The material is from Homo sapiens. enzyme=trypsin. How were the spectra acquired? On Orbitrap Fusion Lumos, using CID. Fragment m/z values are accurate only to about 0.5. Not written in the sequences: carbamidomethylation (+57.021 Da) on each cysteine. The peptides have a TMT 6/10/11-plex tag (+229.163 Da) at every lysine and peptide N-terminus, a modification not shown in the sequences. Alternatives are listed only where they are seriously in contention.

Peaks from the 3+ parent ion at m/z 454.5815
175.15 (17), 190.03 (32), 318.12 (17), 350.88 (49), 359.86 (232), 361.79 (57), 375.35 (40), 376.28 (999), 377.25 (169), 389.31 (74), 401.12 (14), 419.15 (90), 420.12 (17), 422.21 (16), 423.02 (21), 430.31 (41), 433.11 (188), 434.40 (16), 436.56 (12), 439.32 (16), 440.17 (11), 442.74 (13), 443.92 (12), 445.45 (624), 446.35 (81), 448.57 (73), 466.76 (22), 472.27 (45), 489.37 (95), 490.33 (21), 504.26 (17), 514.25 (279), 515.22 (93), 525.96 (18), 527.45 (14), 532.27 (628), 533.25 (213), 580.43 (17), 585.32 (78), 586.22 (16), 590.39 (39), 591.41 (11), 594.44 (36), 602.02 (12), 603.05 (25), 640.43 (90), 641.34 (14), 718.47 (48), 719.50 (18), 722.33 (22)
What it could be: {"AEPLHLCHR": "99%"}
Formula: C56[13C]4H97N18[15N]O15S
Theoretical neutral mass: 1360.7237 Da
Intensity explained: 23%
Backbone bonds with an ion: 5 of 8
Protein: Pseudouridylate synthase RPUSD4, mitochondrial (RPUSD4, Q96CM3)
Protein positions: 143-151
Organism: Homo sapiens
Peaks accounted for: y5^2 at 361.79, b5^2 at 389.31, b2 at 430.31, b6^2 at 445.45, y7^2 at 466.76, y3 at 472.27, y4 at 585.32, y4+i at 586.22, b8^2 at 594.44, b4 at 640.43, b4+i at 641.34, y5 at 722.33